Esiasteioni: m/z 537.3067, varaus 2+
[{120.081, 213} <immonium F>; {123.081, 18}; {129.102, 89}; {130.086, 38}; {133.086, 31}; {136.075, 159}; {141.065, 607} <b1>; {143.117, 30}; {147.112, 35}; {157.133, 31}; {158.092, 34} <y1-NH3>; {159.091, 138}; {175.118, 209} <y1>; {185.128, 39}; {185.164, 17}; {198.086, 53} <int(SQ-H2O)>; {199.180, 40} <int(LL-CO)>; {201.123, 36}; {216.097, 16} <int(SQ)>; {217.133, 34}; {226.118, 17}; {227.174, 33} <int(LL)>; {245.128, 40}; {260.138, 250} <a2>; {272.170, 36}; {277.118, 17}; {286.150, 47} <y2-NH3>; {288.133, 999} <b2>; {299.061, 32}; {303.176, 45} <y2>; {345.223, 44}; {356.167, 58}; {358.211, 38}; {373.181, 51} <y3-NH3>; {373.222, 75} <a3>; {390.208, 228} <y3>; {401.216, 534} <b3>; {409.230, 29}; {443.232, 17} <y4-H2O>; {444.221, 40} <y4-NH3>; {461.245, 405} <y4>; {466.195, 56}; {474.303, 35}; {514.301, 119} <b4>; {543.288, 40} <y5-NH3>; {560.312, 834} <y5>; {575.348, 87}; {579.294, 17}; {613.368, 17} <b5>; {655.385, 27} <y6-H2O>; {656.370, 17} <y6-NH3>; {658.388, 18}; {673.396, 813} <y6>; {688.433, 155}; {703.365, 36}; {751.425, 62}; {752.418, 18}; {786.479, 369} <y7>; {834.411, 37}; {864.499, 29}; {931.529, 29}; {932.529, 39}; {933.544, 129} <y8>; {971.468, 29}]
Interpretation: [Carbamyl]-PFLLVASQR
Probability correct: 0.99
Lower-ranked matches: n/a
Modifications: carbamylation on the N-terminus | Formula: C49H80N14O13 | Calculated mass: 1072.6029 Da | Explained intensity: 79% | Backbone bonds with an ion: 8 of 8 | Taxon: Homo sapiens | Neutral mass: 1072.599 Da | Order not fixed by the main ion series: none

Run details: Organism of origin: Homo sapiens. Recorded for this sample: run type: fraction series; strain: HEK293; material: cells; dose: 1 mg peptide; fraction: 04. Digestion enzyme: trypsin. Tandem mass spectra were obtained by HCD.